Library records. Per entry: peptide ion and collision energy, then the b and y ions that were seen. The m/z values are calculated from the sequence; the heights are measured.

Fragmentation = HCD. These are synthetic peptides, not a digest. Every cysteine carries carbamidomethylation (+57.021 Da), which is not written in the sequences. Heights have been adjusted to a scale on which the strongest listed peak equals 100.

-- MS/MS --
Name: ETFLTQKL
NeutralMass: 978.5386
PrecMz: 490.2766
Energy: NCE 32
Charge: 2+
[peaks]
132.102 : 7 y1
231.098 : 15 b2
260.197 : 77 y2
378.166 : 5 b3
388.255 : 15 y3
489.303 : 100 y4
602.387 : 47 y5
749.456 : 33 y6
850.503 : 4 y7

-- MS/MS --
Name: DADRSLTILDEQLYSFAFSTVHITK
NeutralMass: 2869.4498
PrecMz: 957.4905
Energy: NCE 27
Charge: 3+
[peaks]
147.113 : 12 y1
248.160 : 25 y2
361.245 : 12 y3
493.269 : 12 b9++
498.303 : 25 y4
550.783 : 19 b10++
615.304 : 44 b11++
619.332 : 25 y11++
658.315 : 19 b6
679.333 : 38 b12++
698.420 : 19 y6
700.864 : 25 y12++
735.875 : 50 b13++
757.406 : 12 y13++
759.363 : 25 b7
785.452 : 31 y7
872.447 : 75 b8
932.520 : 69 y8
985.531 : 44 b9
1003.557 : 62 y9
1100.558 : 44 b10
1150.625 : 56 y10
1229.601 : 31 b11
1237.658 : 100 y11
1255.614 : 25 b22++
1312.156 : 12 b23++
1357.659 : 56 b12
1362.679 : 19 b24++
1400.721 : 62 y12
1470.743 : 31 b13
1513.805 : 12 y13

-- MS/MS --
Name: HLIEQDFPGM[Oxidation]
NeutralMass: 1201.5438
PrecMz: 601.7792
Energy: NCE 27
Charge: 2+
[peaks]
166.053 : 17 y1
223.075 : 10 y2
251.150 : 5 b2
320.127 : 100 y3
364.234 : 4 b3
368.685 : 1 b6++
467.196 : 5 y4
493.277 : 5 b4
621.336 : 4 b5
736.362 : 22 b6
883.431 : 60 b7
1037.505 : 8 b9

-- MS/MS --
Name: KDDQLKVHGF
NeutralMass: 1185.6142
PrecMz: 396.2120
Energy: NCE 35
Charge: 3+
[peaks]
166.086 : 91 y1
223.108 : 54 y2
244.129 : 7 b2
350.711 : 4 y6++
359.156 : 25 b3
360.167 : 100 y3
414.235 : 3 b7++
414.740 : 3 y7++
459.235 : 26 y4
472.253 : 6 y8++
482.764 : 3 b8++
487.215 : 4 b4
511.275 : 1 b9++
529.767 : 19 y9++
587.330 : 32 y5
600.299 : 7 b5
700.414 : 16 y6
728.394 : 2 b6
828.473 : 3 y7

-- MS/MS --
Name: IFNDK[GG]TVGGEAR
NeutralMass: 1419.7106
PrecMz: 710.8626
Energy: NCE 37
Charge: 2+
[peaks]
175.119 : 38 y1
246.156 : 44 y2
261.160 : 22 b2
375.199 : 6 y3
432.220 : 9 y4
466.251 : 5 y8++
489.242 : 69 y5
523.767 : 8 b9++
588.310 : 58 y6
689.358 : 100 y7
931.496 : 42 y8
932.484 : 11 b7
1046.522 : 42 y9
1160.565 : 51 y10